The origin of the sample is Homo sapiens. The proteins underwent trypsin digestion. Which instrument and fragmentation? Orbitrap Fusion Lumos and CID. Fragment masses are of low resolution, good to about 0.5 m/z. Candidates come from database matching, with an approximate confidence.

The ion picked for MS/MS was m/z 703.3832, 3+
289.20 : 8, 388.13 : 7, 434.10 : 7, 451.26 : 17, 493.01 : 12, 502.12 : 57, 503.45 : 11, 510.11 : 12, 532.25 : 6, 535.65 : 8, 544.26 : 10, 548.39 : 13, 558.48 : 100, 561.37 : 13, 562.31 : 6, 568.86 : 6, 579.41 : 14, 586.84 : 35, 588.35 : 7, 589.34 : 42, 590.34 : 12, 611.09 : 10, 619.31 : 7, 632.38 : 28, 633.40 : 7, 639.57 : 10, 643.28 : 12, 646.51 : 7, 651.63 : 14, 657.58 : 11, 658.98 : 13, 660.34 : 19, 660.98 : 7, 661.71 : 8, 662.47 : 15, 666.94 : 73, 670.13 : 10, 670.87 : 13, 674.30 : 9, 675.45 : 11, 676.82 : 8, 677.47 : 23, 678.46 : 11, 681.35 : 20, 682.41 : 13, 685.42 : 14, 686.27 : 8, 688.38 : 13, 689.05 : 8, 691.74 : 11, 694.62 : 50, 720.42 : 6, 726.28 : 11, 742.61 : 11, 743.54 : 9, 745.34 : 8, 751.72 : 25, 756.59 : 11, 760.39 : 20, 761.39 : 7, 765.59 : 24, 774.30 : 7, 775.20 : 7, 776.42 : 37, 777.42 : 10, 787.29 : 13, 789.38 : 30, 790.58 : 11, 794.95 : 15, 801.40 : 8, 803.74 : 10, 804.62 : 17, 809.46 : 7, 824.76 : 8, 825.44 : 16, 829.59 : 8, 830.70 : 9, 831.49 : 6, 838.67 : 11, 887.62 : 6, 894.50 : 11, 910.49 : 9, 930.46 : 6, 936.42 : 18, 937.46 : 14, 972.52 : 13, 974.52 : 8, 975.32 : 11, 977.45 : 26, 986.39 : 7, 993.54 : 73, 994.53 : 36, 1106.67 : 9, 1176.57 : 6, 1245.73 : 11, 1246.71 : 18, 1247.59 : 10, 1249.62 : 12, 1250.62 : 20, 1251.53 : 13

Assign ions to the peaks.
289.20 y3, 388.13 y4, 502.12 y6, 558.48 b7++, 586.84 b8++, 589.34 y7, 590.34 y7 isotope, 660.34 b9++, 666.94 y14++, 760.39 b11++, 776.42 b4, 777.42 b4 isotope, 789.38 y9, 790.58 y9 isotope, 910.49 b15++, 936.42 y10, 974.52 a6, 993.54 y11, 994.53 y11 isotope, 1106.67 y12

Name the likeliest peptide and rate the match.
VEK[+304.2071]DPELGFSISGGVGGR (almost certain, 99%)

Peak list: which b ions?
b4, b7, b8, b9, b11 and b15.

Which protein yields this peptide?
Erbin (ERBIN, Q96RT1), residues 1326 to 1343.

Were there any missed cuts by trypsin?
Yes, 1; the enzyme did not cut after K3.

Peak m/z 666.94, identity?
Peak at m/z 666.94, assigned y14++: the last 14 residues (PELGFSISGGVGGR), charge 2+.